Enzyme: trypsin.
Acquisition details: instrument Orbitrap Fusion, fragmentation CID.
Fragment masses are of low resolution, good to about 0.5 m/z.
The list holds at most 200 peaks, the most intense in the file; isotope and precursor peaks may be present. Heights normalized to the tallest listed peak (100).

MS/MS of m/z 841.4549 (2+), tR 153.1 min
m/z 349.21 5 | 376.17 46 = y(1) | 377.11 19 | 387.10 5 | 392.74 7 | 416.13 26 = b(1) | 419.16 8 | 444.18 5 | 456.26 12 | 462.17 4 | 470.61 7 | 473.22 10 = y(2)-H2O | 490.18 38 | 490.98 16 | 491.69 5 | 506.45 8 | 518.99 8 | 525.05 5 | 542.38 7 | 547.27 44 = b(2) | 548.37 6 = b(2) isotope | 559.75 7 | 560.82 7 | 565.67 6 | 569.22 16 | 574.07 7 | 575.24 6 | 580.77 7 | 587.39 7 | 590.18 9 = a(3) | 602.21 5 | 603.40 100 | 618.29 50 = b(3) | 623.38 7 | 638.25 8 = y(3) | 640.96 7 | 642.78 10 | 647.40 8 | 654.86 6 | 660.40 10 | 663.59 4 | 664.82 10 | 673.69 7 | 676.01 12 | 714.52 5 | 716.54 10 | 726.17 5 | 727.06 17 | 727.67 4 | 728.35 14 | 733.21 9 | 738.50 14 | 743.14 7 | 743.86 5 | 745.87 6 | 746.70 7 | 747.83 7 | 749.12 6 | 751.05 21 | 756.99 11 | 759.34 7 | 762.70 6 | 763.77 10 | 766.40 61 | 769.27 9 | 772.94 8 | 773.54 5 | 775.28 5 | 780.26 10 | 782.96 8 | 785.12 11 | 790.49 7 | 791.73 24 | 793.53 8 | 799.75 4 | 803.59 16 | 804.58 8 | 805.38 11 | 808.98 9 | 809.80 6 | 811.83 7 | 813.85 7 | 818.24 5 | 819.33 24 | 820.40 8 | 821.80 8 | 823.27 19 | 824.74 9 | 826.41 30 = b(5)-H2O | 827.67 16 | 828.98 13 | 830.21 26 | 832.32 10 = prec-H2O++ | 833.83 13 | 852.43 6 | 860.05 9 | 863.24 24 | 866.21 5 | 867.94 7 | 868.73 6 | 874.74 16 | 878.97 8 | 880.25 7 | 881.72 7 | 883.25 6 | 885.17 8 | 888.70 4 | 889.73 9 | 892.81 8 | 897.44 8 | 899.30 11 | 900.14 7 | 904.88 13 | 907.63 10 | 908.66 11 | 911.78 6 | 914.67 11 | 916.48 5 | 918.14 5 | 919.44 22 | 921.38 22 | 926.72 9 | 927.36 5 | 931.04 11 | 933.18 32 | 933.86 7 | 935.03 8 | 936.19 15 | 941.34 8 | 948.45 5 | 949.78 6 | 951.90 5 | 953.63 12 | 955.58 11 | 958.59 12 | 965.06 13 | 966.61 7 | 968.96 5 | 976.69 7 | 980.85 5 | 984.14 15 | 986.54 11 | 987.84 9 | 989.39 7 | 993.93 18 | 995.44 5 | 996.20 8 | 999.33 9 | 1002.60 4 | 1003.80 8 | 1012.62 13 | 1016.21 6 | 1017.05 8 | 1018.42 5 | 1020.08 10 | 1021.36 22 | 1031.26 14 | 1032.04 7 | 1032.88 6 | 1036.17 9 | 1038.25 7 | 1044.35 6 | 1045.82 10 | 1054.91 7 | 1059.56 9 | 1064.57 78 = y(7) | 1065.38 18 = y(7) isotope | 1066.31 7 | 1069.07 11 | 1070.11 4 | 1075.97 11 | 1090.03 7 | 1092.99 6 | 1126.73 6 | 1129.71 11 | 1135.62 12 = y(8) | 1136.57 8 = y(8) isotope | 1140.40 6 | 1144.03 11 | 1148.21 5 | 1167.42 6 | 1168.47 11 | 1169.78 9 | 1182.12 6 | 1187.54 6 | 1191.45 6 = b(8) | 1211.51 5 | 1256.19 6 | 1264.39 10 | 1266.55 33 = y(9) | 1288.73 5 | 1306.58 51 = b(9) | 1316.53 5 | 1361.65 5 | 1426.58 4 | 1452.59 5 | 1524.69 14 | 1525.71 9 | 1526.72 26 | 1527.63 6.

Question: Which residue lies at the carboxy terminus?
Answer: Lysine, written K.

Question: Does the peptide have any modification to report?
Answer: Yes. On the peptide: a TMT 6/10/11-plex tag on the N-terminus and a TMT 6/10/11-plex tag on K10.

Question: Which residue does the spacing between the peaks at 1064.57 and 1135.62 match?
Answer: Delta = 71.05; match: alanine (A) (residue mass 71.04).

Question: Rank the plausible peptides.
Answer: (tmt)-WMAPESIFDK(tmt)
Estimated confidence: 99%
Runners-up: none in contention